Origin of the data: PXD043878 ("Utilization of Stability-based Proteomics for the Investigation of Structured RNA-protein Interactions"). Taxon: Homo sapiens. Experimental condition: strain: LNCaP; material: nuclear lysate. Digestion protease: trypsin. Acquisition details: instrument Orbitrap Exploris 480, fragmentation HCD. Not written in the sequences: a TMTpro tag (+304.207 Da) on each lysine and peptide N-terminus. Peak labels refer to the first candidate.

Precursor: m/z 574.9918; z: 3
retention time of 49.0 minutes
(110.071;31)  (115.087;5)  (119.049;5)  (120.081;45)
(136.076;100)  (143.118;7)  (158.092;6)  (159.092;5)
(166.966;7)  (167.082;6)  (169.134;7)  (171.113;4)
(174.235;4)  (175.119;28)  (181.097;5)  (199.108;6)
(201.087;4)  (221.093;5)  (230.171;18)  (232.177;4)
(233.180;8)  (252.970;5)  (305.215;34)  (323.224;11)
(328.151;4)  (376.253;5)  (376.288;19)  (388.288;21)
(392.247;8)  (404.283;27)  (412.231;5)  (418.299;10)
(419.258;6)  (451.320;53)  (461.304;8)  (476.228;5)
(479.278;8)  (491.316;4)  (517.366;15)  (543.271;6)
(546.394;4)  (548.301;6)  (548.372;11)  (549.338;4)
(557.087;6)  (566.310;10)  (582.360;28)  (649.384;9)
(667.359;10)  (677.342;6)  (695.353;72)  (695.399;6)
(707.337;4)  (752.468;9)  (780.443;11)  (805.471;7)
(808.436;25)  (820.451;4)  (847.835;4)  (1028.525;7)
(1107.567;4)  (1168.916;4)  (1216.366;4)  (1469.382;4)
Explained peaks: immonium Y = 136.076, int(GL-CO) = 143.118, int(GL) = 171.113, int(YG) = 221.093, whole tag = 305.215, b1 = 392.247, y1 = 451.320, b2 = 479.278, b3-H2O = 548.301, b3 = 566.310, y2 = 582.360, a4 = 667.359, b4-H2O = 677.342, b4 = 695.353, y4 = 752.468, a5 = 780.443, b5 = 808.436, b7 = 1028.525
Best candidate: SSSEIYGLMK
Confidence: 99%
Other candidates: none
Molecular formula: C64[13C]14H129N13[15N]4O23S; Calculated mass: 1721.9519 Da; Matched intensity: 49%; Bond coverage: 9 of 9; Neutral mass: 1721.954 Da; Stretches of unproven order: none